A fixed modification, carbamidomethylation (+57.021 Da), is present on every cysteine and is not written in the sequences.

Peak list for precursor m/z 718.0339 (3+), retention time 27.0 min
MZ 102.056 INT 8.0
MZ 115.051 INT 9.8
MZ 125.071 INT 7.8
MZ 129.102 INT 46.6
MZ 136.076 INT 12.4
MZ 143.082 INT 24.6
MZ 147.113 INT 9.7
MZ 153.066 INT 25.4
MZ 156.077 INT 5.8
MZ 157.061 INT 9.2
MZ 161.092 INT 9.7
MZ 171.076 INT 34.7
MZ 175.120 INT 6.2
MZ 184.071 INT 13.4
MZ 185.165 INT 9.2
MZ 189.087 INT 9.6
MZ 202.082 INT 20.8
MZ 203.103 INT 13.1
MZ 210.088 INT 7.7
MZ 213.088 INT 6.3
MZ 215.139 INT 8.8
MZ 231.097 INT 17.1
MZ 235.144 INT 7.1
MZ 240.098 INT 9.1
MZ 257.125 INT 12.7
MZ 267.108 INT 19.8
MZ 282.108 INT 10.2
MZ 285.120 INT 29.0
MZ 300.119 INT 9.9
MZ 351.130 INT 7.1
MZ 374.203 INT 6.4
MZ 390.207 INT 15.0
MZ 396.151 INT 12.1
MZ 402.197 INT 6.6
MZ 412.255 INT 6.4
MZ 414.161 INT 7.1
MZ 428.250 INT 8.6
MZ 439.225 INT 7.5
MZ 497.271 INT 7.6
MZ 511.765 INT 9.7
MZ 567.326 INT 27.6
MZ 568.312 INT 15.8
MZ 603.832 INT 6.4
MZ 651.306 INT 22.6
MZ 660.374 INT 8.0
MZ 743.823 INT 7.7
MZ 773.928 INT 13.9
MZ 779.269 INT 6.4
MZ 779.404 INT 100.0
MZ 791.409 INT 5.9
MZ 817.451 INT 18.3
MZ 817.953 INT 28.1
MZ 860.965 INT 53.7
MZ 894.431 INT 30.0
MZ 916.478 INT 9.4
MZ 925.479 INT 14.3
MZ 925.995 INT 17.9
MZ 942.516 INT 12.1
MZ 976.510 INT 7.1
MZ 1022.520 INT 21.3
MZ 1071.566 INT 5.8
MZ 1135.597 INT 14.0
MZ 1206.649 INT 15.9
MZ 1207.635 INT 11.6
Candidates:
- GGSTESSGGLLAIKDPDTYRK	0.99
PTMs: none; Explained intensity: 67%; Cleavages seen: 14 of 20; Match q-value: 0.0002; Source protein: Complement component C8 alpha chain (c8a, A0A1S3LZ65); Protein positions: 456-476; Observed mass: 2151.080 Da
Matched peaks: 102.056 is immonium E; 115.051 is b(2); 129.102 is y(1)-H2O; 136.076 is immonium Y; 147.113 is y(1); 161.092 is internal-ST-CO; 171.076 is internal-ST-H2O; 184.071 is b(3)-H2O; 189.087 is internal-ST; 202.082 is b(3); 203.103 is internal-TE-CO; 213.088 is internal-DP; 231.097 is internal-TE; 285.120 is b(4)-H2O; 390.207 is y(6) 2+; 414.161 is b(5)-H2O; 428.250 is internal-AIKD; 511.765 is y(8) 2+; 567.326 is y(4); 568.312 is y(9) 2+; 603.832 is y(10) 2+; 660.374 is y(11) 2+; 773.928 is y(14) 2+; 779.404 is y(6); 817.451 is y(15) 2+; 817.953 is y(15) 2+ isotope; 860.965 is y(16) 2+; 894.431 is y(7); 916.478 is y(17)-H2O 2+; 925.479 is y(17) 2+; 1022.520 is y(8); 1135.597 is y(9); 1206.649 is y(10)

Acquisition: The sample is from Salmo salar. The sample: material: blood serum. The peptides come from proteins digested with trypsin. Acquisition details: instrument Q Exactive, fragmentation HCD.